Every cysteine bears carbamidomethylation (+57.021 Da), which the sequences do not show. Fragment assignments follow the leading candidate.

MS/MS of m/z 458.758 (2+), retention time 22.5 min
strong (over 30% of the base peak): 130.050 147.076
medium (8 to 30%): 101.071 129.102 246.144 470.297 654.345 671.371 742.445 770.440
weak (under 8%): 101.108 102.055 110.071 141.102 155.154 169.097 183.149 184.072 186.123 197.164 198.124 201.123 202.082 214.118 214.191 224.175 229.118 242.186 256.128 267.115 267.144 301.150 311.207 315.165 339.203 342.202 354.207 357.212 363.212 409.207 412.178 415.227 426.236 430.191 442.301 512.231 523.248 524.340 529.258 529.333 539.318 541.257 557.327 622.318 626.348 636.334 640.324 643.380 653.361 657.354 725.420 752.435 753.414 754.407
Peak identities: 147.076 y1 +Q, 246.144 y2 +V, 242.186 b2 +KL, 357.212 b3 +D, 470.297 b4 +L, 557.327 b5 +S, 671.371 b6 +N, 770.440 b7 +V, 130.050 y1-NH3, 229.118 y2-NH3, 430.191 y4-NH3, 224.175 b2-H2O, 339.203 b3-H2O, 539.318 b5-H2O, 653.361 b6-H2O, 654.345 b6-NH3, 752.435 b7-H2O, 753.414 b7-NH3, 101.108 a1, 214.191 a2, 442.301 a4, 529.333 a5, 643.380 a6, 742.445 a7, 184.072 SN-H2O internal, 186.123 NV-CO internal, 201.123 LS internal, 202.082 SN internal, 214.118 NV internal, 301.150 SNV internal, 315.165 LSN internal, 342.202 LDL internal, 101.071 immonium Q
Peptide: KLDLSNVQ
Probability correct: 99%
Intensity explained: 80%; Backbone bonds with an ion: 6 of 7; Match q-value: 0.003; Measured neutral mass: 915.501 Da; Order not shown by the fragments: K1-L2

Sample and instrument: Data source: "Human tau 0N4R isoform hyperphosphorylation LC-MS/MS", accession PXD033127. Taxon: Homo sapiens. Sample conditions: material: recombinant tau 0N4R protein; genotype: wild type tau; treatment: PKA then GSK-3beta phosphorylation. The digest was prepared with trypsin. Instrument = Q Exactive.